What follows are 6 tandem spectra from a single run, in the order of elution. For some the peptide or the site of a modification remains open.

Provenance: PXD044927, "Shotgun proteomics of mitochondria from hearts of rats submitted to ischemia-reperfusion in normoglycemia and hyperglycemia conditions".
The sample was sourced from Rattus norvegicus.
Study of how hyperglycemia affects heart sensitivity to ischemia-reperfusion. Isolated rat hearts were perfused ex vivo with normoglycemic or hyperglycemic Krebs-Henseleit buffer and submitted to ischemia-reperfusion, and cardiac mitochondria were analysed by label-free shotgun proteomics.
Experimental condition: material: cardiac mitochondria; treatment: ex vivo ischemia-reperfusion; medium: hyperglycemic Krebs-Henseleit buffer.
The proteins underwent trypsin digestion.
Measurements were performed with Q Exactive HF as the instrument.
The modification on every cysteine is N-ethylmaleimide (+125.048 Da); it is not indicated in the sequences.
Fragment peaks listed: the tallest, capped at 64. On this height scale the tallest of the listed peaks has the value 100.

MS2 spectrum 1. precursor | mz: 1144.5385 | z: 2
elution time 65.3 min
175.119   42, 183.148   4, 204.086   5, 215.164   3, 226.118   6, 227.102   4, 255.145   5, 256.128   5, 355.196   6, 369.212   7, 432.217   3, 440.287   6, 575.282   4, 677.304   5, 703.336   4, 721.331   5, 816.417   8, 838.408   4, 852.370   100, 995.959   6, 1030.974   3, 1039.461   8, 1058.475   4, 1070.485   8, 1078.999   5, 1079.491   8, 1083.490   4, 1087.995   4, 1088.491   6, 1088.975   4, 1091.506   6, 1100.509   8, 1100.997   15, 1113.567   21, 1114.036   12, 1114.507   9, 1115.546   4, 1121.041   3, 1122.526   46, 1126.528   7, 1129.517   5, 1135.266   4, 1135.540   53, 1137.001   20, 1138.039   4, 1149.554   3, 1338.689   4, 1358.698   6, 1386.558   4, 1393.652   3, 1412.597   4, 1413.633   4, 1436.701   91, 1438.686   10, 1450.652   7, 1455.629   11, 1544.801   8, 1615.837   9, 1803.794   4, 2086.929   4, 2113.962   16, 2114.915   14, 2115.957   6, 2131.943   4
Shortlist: unknown
Observed mass: 2287.062 Da

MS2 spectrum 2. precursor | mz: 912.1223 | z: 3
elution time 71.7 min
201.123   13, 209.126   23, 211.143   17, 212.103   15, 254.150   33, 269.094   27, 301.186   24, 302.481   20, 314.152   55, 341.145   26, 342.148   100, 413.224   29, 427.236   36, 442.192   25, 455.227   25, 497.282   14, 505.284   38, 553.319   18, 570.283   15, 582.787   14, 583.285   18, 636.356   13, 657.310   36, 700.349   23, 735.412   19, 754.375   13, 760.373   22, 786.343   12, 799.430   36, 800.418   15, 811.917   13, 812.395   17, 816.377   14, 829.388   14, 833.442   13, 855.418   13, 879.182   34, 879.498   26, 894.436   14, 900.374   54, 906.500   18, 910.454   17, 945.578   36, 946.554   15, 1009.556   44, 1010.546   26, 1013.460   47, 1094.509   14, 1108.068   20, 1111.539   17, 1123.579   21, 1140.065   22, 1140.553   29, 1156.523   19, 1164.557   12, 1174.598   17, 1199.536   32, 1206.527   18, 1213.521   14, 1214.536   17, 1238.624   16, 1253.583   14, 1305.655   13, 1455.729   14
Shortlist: {"CIIPNETKSPGVMDNPLVM[Oxidation]HQLR at M+1": 0.90}
Elemental formula: C117H193N33O36S3; Calculated monoisotopic mass: 2732.3448 Da; Observed mass: 2733.345 Da (M+1 peak)
Peak annotations:
201.123   13 (?), 209.126   23 (?), 211.143   17 (?), 212.103   15 (?), 254.150   33 (internal PGV), 269.094   27 (?), 301.186   24 (?), 302.481   20 (?), 314.152   55 (a2), 341.145   26 (internal PNE), 342.148   100 (b2), 413.224   29 (?), 427.236   36 (a3), 442.192   25 (internal PNET), 455.227   25 (b3), 497.282   14 (?), 505.284   38 (y8++), 553.319   18 (y4), 570.283   15 (internal PNETK), 582.787   14 (?), 583.285   18 (?), 636.356   13 (y5-CH4SO), 657.310   36 (?), 700.349   23 (y5), 735.412   19 (?), 754.375   13 (y13-H2O++), 760.373   22 (y20+++), 786.343   12 (?), 799.430   36 (y6), 800.418   15 (?), 811.917   13 (y14++), 812.395   17 (?), 816.377   14 (?), 829.388   14 (?), 833.442   13 (?), 855.418   13 (y15++), 879.182   34 (?), 879.498   26 (?), 894.436   14 (?), 900.374   54 (?), 906.500   18 (?), 910.454   17 (y16-H2O++), 945.578   36 (?), 946.554   15 (?), 1009.556   44 (y8), 1010.546   26 (?), 1013.460   47 (?), 1094.509   14 (b9-NH3), 1108.068   20 (y20-CH4SO++), 1111.539   17 (b9), 1123.579   21 (?), 1140.065   22 (y20++), 1140.553   29 (?), 1156.523   19 (?), 1164.557   12 (?), 1174.598   17 (?), 1199.536   32 (?), 1206.527   18 (?), 1213.521   14 (?), 1214.536   17 (?), 1238.624   16 (y10), 1253.583   14 (?), 1305.655   13 (?), 1455.729   14 (?)

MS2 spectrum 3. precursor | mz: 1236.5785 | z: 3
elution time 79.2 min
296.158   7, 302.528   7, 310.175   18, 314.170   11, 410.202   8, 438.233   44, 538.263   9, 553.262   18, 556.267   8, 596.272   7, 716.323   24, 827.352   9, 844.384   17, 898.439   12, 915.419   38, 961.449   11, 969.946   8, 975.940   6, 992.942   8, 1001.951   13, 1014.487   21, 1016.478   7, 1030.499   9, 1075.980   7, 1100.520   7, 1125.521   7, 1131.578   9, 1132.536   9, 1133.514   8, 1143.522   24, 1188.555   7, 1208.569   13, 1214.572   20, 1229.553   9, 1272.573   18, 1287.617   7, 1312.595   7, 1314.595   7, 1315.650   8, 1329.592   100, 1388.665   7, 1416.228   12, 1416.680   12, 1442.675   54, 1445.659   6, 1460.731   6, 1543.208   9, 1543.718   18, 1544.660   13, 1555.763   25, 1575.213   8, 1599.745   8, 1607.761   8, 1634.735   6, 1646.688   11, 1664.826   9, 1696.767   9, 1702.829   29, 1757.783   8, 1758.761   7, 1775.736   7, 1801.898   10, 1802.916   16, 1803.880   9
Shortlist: {"EAINQGM[Oxidation]DEELERDEKVFLLGEEVAQYDGAYK at M+3": 0.98}
Elemental formula: C160H246N40O59S; Calculated monoisotopic mass: 3703.7200 Da; Observed mass: 3706.714 Da (M+3 peak)
Peak annotations:
296.158   7 (b3-H2O), 302.528   7 (?), 310.175   18 (y2), 314.170   11 (b3), 410.202   8 (b4-H2O), 438.233   44 (y4), 538.263   9 (b5-H2O), 553.262   18 (y5), 556.267   8 (b5), 596.272   7 (b6-NH3), 716.323   24 (y6), 827.352   9 (y7-NH3), 844.384   17 (y7), 898.439   12 (?), 915.419   38 (y8), 961.449   11 (?), 969.946   8 (?), 975.940   6 (?), 992.942   8 (b17-H2O++), 1001.951   13 (b17++), 1014.487   21 (y9), 1016.478   7 (?), 1030.499   9 (?), 1075.980   7 (?), 1100.520   7 (?), 1125.521   7 (y10-H2O), 1131.578   9 (?), 1132.536   9 (?), 1133.514   8 (?), 1143.522   24 (y10), 1188.555   7 (?), 1208.569   13 (b21-NH3++), 1214.572   20 (?), 1229.553   9 (?), 1272.573   18 (y11), 1287.617   7 (?), 1312.595   7 (?), 1314.595   7 (?), 1315.650   8 (?), 1329.592   100 (y12), 1388.665   7 (?), 1416.228   12 (?), 1416.680   12 (?), 1442.675   54 (y13), 1445.659   6 (?), 1460.731   6 (?), 1543.208   9 (?), 1543.718   18 (?), 1544.660   13 (?), 1555.763   25 (y14), 1575.213   8 (?), 1599.745   8 (?), 1607.761   8 (?), 1634.735   6 (?), 1646.688   11 (b14), 1664.826   9 (?), 1696.767   9 (?), 1702.829   29 (y15), 1757.783   8 (?), 1758.761   7 (?), 1775.736   7 (b15), 1801.898   10 (y16), 1802.916   16 (y16 M+1), 1803.880   9 (?)

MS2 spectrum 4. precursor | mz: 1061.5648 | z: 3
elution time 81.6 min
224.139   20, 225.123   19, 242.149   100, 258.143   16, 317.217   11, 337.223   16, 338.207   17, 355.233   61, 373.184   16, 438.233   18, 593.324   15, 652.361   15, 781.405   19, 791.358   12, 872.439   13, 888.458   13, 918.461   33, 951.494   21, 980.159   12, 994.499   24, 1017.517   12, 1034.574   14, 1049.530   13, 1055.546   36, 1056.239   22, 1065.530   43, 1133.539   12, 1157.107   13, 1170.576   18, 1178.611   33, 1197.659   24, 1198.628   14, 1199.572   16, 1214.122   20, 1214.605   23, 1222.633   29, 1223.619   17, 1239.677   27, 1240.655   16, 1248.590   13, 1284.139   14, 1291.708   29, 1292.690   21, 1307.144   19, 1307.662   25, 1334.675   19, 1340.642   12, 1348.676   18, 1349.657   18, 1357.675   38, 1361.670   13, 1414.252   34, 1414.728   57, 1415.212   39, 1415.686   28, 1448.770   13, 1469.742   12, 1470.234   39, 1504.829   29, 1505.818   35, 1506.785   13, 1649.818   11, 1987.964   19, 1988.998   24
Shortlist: {"QLLLTADDRVNPCIGGVILFHETLYQK at M+1": 0.95}
Elemental formula: C144H229N37O42S; Calculated monoisotopic mass: 3180.6642 Da; Observed mass: 3181.673 Da (M+1 peak)
Peak annotations:
224.139   20 (b2-H2O), 225.123   19 (b2-NH3), 242.149   100 (b2), 258.143   16 (y2-NH3), 317.217   11 (?), 337.223   16 (b3-H2O), 338.207   17 (b3-NH3), 355.233   61 (b3), 373.184   16 (?), 438.233   18 (y3), 593.324   15 (?), 652.361   15 (y5), 781.405   19 (y6), 791.358   12 (?), 872.439   13 (?), 888.458   13 (?), 918.461   33 (y7), 951.494   21 (?), 980.159   12 (?), 994.499   24 (?), 1017.517   12 (?), 1034.574   14 (?), 1049.530   13 (?), 1055.546   36 (parent-NH3+++), 1056.239   22 (?), 1065.530   43 (y8), 1133.539   12 (?), 1157.107   13 (?), 1170.576   18 (?), 1178.611   33 (y9), 1197.659   24 (?), 1198.628   14 (?), 1199.572   16 (?), 1214.122   20 (y20++), 1214.605   23 (?), 1222.633   29 (b11-NH3), 1223.619   17 (?), 1239.677   27 (b11), 1240.655   16 (?), 1248.590   13 (?), 1284.139   14 (?), 1291.708   29 (y10), 1292.690   21 (?), 1307.144   19 (y22++), 1307.662   25 (b23-NH3++), 1334.675   19 (?), 1340.642   12 (?), 1348.676   18 (y23-H2O++), 1349.657   18 (?), 1357.675   38 (y23++), 1361.670   13 (?), 1414.252   34 (?), 1414.728   57 (?), 1415.212   39 (?), 1415.686   28 (?), 1448.770   13 (?), 1469.742   12 (?), 1470.234   39 (?), 1504.829   29 (y13), 1505.818   35 (?), 1506.785   13 (?), 1649.818   11 (?), 1987.964   19 (?), 1988.998   24 (?)

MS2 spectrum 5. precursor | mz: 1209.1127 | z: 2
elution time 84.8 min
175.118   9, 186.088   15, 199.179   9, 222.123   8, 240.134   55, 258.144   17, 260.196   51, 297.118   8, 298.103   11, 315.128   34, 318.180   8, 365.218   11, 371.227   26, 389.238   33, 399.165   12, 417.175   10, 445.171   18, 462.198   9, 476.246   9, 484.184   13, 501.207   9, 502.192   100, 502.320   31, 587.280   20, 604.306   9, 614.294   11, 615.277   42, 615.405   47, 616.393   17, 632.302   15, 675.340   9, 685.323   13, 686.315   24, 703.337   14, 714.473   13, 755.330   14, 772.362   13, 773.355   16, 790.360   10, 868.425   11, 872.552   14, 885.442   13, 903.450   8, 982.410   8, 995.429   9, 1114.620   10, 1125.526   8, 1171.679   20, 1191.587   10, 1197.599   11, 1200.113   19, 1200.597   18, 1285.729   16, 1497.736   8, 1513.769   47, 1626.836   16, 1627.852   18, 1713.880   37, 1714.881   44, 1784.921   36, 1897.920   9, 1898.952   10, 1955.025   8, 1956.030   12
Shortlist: {"QGEFGLASICNGGGGASAVLIEKL at M+1": 0.99}
Elemental formula: C105H170N28O35S; Calculated monoisotopic mass: 2415.2104 Da; Observed mass: 2416.211 Da (M+1 peak)
Peak annotations:
175.118   9 (?), 186.088   15 (b2), 199.179   9 (?), 222.123   8 (?), 240.134   55 (internal EK-H2O), 258.144   17 (internal EK), 260.196   51 (y2), 297.118   8 (b3-H2O), 298.103   11 (b3-NH3), 315.128   34 (b3), 318.180   8 (internal FGL), 365.218   11 (?), 371.227   26 (y3-H2O), 389.238   33 (y3), 399.165   12 (?), 417.175   10 (?), 445.171   18 (b4-NH3), 462.198   9 (b4), 476.246   9 (?), 484.184   13 (?), 501.207   9 (b5-H2O), 502.192   100 (b5-NH3), 502.320   31 (y4), 587.280   20 (?), 604.306   9 (a6), 614.294   11 (b6-H2O), 615.277   42 (b6-NH3), 615.405   47 (y5), 616.393   17 (?), 632.302   15 (b6), 675.340   9 (a7), 685.323   13 (b7-H2O), 686.315   24 (b7-NH3), 703.337   14 (b7), 714.473   13 (y6), 755.330   14 (?), 772.362   13 (b8-H2O), 773.355   16 (b8-NH3), 790.360   10 (b8), 868.425   11 (?), 872.552   14 (y8), 885.442   13 (b9-H2O), 903.450   8 (b9), 982.410   8 (?), 995.429   9 (?), 1114.620   10 (?), 1125.526   8 (?), 1171.679   20 (y13), 1191.587   10 (?), 1197.599   11 (?), 1200.113   19 (parent-NH3++), 1200.597   18 (?), 1285.729   16 (y14), 1497.736   8 (?), 1513.769   47 (y15), 1626.836   16 (y16), 1627.852   18 (y16 M+1), 1713.880   37 (y17), 1714.881   44 (y17 M+1), 1784.921   36 (y18), 1897.920   9 (?), 1898.952   10 (?), 1955.025   8 (y20), 1956.030   12 (y20 M+1)

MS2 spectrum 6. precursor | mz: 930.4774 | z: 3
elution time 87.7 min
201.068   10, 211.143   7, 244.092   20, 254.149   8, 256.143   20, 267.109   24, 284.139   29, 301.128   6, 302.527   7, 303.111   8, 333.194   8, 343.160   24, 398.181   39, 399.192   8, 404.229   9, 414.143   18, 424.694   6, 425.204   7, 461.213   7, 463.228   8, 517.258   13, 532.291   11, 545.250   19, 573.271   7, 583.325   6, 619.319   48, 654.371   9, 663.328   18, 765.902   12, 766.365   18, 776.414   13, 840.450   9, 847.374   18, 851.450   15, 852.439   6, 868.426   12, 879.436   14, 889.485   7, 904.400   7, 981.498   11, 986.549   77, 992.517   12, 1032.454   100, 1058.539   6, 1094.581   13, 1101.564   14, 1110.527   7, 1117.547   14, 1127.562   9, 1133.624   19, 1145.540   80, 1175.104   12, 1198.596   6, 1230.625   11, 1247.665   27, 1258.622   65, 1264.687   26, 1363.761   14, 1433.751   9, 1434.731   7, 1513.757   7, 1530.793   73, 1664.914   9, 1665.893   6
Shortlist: {"HEPVGVCGQIIPWNFPLLMQAWK at M+1": 0.99}
Elemental formula: C132H194N32O31S2; Calculated monoisotopic mass: 2787.4029 Da; Observed mass: 2788.410 Da (M+1 peak)
Peak annotations:
201.068   10 (?), 211.143   7 (internal IP), 244.092   20 (?), 254.149   8 (internal PVG), 256.143   20 (internal PW-CO), 267.109   24 (b2), 284.139   29 (internal PW), 301.128   6 (internal WN), 302.527   7 (?), 303.111   8 (?), 333.194   8 (y2), 343.160   24 (?), 398.181   39 (internal PWN), 399.192   8 (?), 404.229   9 (y3), 414.143   18 (internal CGQ), 424.694   6 (?), 425.204   7 (?), 461.213   7 (?), 463.228   8 (b4), 517.258   13 (?), 532.291   11 (y4), 545.250   19 (internal PWNF), 573.271   7 (b10++), 583.325   6 (internal PLLMQ), 619.319   48 (b6), 654.371   9 (?), 663.328   18 (y5), 765.902   12 (y12++), 766.365   18 (?), 776.414   13 (y6), 840.450   9 (?), 847.374   18 (b7), 851.450   15 (?), 852.439   6 (?), 868.426   12 (?), 879.436   14 (?), 889.485   7 (y7), 904.400   7 (b8), 981.498   11 (?), 986.549   77 (y8), 992.517   12 (?), 1032.454   100 (b9), 1058.539   6 (?), 1094.581   13 (?), 1101.564   14 (?), 1110.527   7 (?), 1117.547   14 (a10), 1127.562   9 (?), 1133.624   19 (y9), 1145.540   80 (b10), 1175.104   12 (?), 1198.596   6 (?), 1230.625   11 (y10-NH3), 1247.665   27 (y10), 1258.622   65 (b11), 1264.687   26 (?), 1363.761   14 (?), 1433.751   9 (y11), 1434.731   7 (?), 1513.757   7 (y12-NH3), 1530.793   73 (y12), 1664.914   9 (?), 1665.893   6 (?)